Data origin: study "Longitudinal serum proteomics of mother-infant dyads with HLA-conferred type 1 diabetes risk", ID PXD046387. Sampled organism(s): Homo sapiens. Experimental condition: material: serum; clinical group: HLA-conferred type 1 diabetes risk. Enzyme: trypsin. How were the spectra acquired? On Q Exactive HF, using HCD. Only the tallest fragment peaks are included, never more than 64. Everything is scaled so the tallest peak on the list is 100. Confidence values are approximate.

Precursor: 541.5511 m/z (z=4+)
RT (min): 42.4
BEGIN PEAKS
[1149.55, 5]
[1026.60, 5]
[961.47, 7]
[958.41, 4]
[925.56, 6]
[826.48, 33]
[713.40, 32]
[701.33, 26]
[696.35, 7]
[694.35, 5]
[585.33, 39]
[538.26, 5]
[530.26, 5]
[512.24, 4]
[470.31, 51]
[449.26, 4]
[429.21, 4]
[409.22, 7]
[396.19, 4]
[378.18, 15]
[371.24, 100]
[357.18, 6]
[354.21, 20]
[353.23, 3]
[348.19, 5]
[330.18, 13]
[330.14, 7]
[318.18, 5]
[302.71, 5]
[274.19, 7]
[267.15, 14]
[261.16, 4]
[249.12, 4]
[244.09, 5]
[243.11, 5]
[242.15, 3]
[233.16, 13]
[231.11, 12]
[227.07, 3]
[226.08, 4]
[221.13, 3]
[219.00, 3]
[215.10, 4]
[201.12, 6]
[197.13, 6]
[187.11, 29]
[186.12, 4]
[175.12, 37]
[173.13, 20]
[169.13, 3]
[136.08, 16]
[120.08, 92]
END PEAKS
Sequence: VSNQTLSLFFTVLQDVPVR
Confidence: very high
Also possible: -
Modified residues: none | Error: +0.8 ppm | Matched intensity: 82% | Protein match: Alpha-2-macroglobulin (A2M, P01023) | Protein positions: 1422-1440 | Taxon: Homo sapiens | Measured neutral mass: 2162.175 Da | Order taken from the database: V1-S2, N3-Q4, L6-F10
Annotated peaks:
* 371.24 = y3
* 120.08 = immonium F
* 470.31 = y4
* 585.33 = y5
* 175.12 = y1
* 826.48 = y7
* 713.40 = y6
* 187.11 = b2
* 173.13 = internal LS-CO
* 354.21 = y3-NH3
* 378.18 = internal FFT-H2O
* 233.16 = internal LF-CO
* 231.11 = internal FT-H2O
* 330.14 = internal SNQ
* 274.19 = y2
* 925.56 = y8
* 197.13 = internal VP
* 201.12 = internal LS
* 357.18 = internal LQD
* 243.11 = internal NQ
* 530.26 = b5
* 1026.60 = y9
* 244.09 = internal QD
* 348.19 = y6-H2O++
* 512.24 = b5-H2O
* 261.16 = internal LF
* 186.12 = y3++
* 396.19 = internal FFT
* 215.10 = internal DV
* 429.21 = b4
* 249.12 = internal FT
* 169.13 = internal VP-CO
* 353.23 = y3-H2O
* 221.13 = internal FT-CO